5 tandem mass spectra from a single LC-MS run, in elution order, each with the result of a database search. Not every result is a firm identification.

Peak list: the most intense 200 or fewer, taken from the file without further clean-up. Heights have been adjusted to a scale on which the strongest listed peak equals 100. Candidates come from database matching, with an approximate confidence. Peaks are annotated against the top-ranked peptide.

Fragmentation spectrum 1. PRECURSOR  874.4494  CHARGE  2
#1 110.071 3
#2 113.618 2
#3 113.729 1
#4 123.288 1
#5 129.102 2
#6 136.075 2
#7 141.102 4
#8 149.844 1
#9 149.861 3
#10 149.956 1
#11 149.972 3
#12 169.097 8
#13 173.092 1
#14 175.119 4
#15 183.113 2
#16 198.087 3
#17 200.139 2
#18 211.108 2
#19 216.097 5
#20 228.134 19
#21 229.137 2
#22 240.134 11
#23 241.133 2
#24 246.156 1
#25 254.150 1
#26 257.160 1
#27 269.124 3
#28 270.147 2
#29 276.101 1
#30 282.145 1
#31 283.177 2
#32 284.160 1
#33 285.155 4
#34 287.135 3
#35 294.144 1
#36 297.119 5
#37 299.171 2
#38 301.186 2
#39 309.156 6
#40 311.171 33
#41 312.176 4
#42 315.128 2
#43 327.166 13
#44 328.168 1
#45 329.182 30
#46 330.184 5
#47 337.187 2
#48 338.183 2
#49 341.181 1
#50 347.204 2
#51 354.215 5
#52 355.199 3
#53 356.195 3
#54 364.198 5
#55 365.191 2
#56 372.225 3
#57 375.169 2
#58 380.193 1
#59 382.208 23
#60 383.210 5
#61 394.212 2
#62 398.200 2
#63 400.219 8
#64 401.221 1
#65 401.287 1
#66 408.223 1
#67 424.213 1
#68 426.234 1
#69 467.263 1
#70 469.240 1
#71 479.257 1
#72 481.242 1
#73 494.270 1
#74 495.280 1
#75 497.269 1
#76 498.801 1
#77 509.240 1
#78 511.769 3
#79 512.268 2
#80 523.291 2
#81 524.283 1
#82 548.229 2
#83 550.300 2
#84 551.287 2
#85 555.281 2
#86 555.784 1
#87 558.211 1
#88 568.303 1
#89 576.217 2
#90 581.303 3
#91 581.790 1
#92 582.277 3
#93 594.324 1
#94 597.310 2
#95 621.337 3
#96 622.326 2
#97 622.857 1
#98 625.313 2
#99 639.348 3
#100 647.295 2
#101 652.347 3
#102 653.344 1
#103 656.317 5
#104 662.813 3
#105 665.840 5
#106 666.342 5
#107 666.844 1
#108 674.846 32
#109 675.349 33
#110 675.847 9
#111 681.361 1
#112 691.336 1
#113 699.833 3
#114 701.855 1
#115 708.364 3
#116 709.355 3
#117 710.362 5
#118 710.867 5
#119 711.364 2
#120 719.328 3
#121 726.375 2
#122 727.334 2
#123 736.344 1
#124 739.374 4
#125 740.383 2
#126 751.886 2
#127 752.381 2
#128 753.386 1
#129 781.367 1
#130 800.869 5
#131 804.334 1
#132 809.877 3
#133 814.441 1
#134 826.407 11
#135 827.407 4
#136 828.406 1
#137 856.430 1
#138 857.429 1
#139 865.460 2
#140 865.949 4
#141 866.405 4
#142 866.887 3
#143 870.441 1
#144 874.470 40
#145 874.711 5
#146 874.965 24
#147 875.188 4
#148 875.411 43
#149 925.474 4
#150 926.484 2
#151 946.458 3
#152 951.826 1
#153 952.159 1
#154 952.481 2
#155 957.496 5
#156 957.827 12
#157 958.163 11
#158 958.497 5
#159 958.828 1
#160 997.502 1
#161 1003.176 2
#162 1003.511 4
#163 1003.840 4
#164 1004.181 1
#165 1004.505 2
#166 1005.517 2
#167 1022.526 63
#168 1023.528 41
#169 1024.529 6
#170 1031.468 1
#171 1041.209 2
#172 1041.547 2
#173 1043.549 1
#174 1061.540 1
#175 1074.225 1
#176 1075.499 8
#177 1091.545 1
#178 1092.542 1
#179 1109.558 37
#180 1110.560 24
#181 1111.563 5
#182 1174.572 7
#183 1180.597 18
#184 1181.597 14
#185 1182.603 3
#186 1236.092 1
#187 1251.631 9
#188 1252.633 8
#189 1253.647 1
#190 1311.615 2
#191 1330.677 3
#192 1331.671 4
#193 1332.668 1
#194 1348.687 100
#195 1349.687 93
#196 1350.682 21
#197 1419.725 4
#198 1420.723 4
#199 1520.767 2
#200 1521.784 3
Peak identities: none
Possible identities: no confident match

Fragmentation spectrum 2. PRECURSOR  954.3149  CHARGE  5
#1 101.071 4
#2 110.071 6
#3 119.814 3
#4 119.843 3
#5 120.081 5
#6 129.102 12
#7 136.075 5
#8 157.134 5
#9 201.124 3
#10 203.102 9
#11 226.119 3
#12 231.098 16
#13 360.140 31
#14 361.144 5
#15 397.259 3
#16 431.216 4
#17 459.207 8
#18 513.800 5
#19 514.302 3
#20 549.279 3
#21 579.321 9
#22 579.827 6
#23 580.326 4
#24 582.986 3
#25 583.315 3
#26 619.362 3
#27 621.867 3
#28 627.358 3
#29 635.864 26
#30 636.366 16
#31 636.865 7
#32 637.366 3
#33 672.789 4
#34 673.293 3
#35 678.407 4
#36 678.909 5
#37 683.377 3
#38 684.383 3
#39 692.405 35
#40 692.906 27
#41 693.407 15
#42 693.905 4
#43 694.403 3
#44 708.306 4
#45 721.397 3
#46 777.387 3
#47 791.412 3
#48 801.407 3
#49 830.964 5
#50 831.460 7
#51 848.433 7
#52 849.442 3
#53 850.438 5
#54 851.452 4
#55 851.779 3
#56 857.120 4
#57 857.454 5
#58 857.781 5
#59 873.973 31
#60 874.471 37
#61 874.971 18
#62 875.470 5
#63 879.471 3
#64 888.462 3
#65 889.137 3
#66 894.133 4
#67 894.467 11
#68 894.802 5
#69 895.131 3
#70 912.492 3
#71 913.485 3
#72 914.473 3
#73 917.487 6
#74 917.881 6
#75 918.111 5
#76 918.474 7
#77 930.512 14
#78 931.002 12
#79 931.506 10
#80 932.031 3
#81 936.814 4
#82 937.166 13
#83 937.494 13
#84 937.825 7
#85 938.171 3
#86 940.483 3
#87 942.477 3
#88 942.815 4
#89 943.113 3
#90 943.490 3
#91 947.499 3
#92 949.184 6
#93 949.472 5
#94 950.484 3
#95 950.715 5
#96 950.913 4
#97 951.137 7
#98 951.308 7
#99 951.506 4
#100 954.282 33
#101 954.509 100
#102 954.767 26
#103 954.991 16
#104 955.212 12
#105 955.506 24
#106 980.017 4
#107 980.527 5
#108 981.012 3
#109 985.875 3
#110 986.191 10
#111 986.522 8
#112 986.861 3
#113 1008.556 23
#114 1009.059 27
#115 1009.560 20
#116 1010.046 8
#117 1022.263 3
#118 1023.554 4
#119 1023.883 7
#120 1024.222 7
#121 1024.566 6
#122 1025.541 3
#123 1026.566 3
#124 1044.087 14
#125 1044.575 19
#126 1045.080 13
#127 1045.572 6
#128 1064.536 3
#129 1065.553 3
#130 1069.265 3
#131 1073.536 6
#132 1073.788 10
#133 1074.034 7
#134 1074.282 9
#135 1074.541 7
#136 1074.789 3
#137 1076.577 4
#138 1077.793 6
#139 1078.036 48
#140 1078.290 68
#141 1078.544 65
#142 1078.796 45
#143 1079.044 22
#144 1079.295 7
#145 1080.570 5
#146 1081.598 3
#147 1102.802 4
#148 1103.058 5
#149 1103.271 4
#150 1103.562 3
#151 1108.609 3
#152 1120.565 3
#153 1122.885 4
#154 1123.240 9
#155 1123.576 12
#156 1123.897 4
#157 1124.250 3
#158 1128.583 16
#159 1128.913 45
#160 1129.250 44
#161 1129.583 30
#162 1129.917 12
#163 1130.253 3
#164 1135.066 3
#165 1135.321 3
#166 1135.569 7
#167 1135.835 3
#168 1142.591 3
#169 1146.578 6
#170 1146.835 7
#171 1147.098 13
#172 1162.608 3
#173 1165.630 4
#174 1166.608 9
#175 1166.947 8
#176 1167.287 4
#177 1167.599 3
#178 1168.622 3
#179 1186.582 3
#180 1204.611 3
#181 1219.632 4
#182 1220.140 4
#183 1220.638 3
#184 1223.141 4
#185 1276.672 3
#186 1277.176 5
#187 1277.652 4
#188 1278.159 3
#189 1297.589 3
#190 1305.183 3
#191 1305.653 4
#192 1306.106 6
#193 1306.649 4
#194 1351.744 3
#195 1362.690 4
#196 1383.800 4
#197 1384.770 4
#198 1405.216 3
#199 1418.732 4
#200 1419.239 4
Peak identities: 1146.578 is y18++ | 110.071 is immonium H | 136.075 is immonium Y | 120.081 is immonium F | 950.715 is precursor-H2O^5 | 950.913 is precursor-NH3^5 | 1076.577 is y9 | 912.492 is y14++ | 791.412 is y12++ | 1064.536 is y17-NH3++ | 940.483 is b8-NH3
Possible identities:
1. RMVWVDVARVIACILIIANHMAFYSAELYRWIWAEFLAAR (confidence 45%)

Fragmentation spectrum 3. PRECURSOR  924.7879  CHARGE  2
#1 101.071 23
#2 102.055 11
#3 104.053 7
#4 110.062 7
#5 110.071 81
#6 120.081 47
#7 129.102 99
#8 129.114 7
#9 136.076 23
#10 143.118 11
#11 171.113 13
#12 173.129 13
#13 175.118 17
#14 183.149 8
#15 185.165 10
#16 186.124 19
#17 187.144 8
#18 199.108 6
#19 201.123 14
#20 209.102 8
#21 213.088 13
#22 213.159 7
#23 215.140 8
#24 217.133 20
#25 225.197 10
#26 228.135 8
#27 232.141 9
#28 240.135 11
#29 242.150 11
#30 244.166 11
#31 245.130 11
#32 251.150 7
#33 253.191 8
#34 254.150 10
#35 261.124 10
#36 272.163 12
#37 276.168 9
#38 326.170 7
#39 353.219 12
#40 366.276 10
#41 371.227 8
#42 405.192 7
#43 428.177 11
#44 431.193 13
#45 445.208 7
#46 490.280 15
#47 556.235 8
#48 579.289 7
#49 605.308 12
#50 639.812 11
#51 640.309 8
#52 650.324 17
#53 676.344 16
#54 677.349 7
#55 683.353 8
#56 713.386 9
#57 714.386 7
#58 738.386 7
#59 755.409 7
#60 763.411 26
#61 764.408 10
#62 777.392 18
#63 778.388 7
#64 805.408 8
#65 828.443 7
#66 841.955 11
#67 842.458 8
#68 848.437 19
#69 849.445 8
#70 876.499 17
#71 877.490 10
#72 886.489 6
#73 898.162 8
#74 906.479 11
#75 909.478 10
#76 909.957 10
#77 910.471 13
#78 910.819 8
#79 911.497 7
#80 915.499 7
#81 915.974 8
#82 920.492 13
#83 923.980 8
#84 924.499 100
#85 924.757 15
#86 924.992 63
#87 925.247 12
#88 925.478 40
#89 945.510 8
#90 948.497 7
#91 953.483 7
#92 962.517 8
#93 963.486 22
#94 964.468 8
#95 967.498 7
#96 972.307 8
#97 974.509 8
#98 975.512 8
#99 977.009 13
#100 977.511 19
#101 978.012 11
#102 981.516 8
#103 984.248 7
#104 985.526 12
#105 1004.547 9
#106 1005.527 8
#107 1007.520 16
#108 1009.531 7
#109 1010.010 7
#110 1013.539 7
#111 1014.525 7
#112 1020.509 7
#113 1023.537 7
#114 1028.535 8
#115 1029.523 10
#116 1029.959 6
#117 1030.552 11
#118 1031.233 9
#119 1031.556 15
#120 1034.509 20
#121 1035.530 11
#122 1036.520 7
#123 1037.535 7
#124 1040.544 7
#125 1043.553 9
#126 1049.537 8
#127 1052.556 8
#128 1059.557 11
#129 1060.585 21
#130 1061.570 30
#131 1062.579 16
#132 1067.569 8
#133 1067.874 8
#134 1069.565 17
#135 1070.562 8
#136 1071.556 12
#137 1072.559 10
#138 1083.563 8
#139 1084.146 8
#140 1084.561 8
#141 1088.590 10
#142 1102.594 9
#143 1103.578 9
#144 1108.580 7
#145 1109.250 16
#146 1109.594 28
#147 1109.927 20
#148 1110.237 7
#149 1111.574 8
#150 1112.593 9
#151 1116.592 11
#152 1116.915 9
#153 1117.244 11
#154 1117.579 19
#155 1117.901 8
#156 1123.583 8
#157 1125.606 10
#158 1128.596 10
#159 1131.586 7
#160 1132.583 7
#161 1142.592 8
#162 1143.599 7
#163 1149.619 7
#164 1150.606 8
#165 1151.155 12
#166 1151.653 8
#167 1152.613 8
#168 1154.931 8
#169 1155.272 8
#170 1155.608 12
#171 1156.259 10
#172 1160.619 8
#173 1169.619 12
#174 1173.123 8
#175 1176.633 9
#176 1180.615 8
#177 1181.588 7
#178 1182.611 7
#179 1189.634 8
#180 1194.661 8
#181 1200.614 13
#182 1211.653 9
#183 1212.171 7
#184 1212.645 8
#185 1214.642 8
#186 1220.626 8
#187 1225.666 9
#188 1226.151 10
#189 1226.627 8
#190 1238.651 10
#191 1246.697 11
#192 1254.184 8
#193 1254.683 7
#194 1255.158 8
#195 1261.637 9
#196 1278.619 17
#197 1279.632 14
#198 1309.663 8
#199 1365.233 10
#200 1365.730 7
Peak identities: none
Possible identities: no peptide assigned

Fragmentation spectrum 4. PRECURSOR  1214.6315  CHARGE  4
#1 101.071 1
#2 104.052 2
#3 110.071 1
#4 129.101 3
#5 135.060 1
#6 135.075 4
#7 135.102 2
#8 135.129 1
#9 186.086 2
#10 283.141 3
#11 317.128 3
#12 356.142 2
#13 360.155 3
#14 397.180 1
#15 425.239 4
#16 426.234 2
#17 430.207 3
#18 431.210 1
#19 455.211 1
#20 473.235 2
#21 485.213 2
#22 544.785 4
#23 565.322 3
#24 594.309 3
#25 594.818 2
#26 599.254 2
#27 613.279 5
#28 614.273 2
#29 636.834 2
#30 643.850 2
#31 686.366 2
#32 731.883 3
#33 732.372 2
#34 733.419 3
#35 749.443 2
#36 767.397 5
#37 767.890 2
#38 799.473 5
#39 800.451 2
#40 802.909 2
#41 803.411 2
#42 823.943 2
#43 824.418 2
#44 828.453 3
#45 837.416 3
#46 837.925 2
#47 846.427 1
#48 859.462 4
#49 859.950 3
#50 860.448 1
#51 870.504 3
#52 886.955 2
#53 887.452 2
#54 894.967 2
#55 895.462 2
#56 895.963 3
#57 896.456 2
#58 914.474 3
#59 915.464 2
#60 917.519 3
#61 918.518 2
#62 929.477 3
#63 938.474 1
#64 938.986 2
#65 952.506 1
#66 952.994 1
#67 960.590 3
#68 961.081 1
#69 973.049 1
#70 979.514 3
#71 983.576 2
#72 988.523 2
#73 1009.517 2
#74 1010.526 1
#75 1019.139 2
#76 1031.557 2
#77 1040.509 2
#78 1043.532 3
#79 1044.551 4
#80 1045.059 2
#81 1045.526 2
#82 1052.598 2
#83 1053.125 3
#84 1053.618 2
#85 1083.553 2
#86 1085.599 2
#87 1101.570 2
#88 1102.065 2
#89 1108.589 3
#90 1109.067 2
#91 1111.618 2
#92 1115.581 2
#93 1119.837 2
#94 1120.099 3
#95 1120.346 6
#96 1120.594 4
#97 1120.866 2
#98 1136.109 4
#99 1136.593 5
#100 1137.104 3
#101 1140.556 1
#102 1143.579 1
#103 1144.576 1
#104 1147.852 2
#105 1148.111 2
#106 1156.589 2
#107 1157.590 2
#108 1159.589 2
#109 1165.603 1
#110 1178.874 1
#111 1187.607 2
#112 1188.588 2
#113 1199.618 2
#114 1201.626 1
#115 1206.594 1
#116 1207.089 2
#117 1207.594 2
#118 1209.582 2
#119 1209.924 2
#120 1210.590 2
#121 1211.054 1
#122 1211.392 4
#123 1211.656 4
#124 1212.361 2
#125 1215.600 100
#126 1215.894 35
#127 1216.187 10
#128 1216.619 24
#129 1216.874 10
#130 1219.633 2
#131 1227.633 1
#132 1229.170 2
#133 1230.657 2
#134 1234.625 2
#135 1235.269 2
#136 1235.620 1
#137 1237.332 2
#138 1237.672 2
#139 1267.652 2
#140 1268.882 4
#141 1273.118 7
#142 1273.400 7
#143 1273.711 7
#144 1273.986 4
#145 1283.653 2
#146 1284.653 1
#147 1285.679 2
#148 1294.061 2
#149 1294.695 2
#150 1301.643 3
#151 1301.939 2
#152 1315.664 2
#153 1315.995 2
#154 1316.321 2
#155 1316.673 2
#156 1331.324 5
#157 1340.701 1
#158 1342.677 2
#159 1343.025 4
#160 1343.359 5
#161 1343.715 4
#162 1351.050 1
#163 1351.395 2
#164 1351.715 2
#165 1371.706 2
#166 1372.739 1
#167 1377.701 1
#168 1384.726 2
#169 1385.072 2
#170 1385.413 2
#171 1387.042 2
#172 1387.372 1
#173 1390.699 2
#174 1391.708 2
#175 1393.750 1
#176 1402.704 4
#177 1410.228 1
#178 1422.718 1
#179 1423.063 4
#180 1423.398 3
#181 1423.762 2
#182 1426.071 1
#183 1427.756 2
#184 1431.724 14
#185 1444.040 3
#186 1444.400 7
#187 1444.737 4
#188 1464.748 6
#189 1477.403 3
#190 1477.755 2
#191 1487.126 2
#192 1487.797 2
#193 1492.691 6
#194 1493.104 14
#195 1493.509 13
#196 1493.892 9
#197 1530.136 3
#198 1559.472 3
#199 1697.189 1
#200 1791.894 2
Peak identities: none
Possible identities: unknown

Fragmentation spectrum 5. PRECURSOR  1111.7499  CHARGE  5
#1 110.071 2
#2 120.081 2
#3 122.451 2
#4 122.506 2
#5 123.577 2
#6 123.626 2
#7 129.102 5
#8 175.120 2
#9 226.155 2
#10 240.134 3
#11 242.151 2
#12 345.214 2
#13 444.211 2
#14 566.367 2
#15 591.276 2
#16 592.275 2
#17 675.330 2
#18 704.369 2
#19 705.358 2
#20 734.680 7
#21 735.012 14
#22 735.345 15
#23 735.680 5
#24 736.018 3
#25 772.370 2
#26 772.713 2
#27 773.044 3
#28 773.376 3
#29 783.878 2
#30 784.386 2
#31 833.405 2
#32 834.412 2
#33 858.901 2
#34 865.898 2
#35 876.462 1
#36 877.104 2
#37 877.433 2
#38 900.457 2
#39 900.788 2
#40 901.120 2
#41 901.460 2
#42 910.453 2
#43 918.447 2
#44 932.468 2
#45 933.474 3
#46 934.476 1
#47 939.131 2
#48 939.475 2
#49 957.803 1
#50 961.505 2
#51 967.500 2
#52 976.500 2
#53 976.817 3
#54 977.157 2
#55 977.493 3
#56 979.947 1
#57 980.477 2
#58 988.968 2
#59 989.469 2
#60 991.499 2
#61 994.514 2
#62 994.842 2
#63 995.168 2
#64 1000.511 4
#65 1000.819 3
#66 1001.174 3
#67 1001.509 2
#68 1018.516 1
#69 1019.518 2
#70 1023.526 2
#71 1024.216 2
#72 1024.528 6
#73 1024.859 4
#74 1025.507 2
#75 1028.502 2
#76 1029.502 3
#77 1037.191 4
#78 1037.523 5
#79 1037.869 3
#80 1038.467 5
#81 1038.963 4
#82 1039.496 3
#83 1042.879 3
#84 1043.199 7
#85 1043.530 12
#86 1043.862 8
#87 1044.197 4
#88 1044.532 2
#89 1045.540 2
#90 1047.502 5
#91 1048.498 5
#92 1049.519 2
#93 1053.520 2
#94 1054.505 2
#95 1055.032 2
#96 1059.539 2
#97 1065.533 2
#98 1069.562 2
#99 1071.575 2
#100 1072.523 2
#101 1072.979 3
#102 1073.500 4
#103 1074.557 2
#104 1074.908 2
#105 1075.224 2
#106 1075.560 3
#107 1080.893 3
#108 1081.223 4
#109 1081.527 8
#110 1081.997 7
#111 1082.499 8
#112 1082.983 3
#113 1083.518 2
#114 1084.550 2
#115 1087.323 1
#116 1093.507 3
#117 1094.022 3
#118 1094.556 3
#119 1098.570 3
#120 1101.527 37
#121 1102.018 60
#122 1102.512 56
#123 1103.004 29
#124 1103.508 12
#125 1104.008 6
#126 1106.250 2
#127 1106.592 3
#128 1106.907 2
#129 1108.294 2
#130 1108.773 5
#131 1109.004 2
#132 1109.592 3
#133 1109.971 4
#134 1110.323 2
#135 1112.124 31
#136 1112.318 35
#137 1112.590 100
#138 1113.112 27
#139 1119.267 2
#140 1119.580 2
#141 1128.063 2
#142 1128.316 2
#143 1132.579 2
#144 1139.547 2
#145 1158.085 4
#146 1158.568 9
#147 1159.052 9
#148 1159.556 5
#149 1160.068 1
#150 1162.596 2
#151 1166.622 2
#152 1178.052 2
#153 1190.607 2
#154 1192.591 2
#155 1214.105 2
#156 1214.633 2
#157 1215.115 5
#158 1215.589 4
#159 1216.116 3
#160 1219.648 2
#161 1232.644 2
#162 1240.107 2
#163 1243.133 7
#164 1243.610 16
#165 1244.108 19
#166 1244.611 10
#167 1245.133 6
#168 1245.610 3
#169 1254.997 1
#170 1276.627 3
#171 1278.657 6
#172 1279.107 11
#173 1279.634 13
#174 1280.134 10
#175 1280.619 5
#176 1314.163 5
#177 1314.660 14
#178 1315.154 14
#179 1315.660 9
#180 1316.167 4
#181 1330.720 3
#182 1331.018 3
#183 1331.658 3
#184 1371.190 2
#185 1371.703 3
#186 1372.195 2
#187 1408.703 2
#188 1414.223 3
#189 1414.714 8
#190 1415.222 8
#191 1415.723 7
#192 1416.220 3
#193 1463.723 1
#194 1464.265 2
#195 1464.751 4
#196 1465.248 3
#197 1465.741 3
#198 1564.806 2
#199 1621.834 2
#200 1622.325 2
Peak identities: none
Possible identities: none found

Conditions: Origin (species): Akkermansia muciniphila ATCC BAA-835. Sample conditions: strain: MucT (ATCC BAA-835); material: cells; medium: basal medium; treatment: vehicle control; time: 21 h. Digestion enzyme: trypsin. MS instrument: Orbitrap Exploris 480 | fragmentation: HCD.